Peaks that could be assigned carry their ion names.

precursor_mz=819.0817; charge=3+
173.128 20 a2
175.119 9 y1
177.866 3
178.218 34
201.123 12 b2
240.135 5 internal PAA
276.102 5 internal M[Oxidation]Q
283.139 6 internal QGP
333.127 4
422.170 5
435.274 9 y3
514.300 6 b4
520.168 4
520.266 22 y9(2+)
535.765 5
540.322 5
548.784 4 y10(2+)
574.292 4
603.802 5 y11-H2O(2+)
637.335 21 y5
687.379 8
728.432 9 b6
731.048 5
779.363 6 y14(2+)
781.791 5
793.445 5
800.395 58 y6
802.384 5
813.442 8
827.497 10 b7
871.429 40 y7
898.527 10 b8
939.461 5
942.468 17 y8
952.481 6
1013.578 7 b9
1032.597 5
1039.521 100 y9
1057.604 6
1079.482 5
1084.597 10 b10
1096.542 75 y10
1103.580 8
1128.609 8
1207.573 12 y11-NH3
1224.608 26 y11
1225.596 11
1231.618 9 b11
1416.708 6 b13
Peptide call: SLAK[GG]TIVADAM[Oxidation]QGPAAYSDLFR, probability 0.99
PTMs: a diglycine remnant of ubiquitin on K4 and oxidation on M11; Theoretical neutral mass: 2454.2213 Da; Mass error: +0.8 ppm; Intensity explained: 77%; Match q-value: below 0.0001; Taxon: Homo sapiens; Observed mass: 2454.223 Da; Order not fixed by the main ion series: S1-L2, A3-K4, T5-I6, S18-D19, L20-F21

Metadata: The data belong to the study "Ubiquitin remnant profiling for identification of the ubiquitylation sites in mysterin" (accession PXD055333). Taxonomy: Homo sapiens. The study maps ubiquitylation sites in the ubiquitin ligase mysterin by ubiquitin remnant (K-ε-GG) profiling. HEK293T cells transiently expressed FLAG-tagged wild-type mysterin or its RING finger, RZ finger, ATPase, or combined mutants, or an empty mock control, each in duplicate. Recorded for this sample: strain: HEK293T; material: cells; genotype: mysterin RZ finger mutant (H4509A) overexpression; extract: K-ε-GG ubiquitin remnant peptide enrichment. The proteins had been digested by trypsin. The measurements used Orbitrap Fusion Lumos as the mass spectrometer and HCD for fragmentation.